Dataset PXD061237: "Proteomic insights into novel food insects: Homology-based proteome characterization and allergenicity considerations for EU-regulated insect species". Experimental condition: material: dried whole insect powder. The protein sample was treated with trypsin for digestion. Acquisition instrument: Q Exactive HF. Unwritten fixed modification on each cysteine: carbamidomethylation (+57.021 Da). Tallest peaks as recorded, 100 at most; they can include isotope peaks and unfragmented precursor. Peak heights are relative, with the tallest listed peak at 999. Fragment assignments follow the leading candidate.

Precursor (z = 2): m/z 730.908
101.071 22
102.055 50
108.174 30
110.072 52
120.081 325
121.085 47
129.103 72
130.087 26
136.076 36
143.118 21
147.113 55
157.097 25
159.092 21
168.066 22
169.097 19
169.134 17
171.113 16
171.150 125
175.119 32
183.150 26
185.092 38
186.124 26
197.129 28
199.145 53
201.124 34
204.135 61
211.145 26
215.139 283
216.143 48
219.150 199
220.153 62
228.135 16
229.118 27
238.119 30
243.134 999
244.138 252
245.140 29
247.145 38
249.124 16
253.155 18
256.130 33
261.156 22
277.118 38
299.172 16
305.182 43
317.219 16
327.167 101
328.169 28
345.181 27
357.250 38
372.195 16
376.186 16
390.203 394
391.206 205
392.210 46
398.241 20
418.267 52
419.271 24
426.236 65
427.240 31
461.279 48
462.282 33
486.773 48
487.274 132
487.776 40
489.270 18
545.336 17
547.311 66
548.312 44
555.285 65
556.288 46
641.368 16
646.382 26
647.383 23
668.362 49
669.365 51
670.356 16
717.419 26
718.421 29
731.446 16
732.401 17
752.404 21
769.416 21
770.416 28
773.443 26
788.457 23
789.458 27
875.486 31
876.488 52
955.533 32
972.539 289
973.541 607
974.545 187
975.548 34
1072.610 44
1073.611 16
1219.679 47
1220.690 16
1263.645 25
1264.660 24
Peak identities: 147.113 y1; 204.135 y2; 305.182 y3; 418.267 y4; 547.311 y5; 646.382 y6; 717.419 y7; 788.457 y8; 875.486 y9; 972.539 y10; 486.773 y10²⁺; 243.134 b2; 390.203 b3; 489.270 b4; 129.103 y1-H2O; 130.087 y1-NH3; 186.124 y2-H2O; 372.195 b3-H2O; 215.139 a2; 461.279 a4; 143.118 int(AV-CO); 157.097 int(PS-CO); 169.134 int(VP-CO); 171.113 int(AV); 185.092 int(PS); 197.129 int(VP); 201.124 int(VE-CO); 219.150 int(FV-CO); 229.118 int(VE); 238.119 int(PSA-H2O); 247.145 int(FV); 249.124 int(EF-CO); 256.130 int(PSA); 277.118 int(EF); 327.167 int(PSAA); 376.186 int(EFV); 426.236 int(PSAAV); 102.055 immonium E; 120.081 immonium F; 121.085 immonium F iso1; 216.143 a2 iso1; 220.153 int(FV-CO) iso1; 244.138 b2 iso1; 245.140 b2 iso2; 328.169 int(PSAA) iso1; 391.206 b3 iso1; 392.210 b3 iso2; 419.271 y4 iso1; 427.240 int(PSAAV) iso1; 548.312 y5 iso1
Peptide: LEFVPSAAVELTGK, almost certain, 99%
PTMs: none; Share of listed intensity explained: 65%; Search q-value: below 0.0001; Protein match: Apolipophorins (Q9U943); Observed mass: 1459.801 Da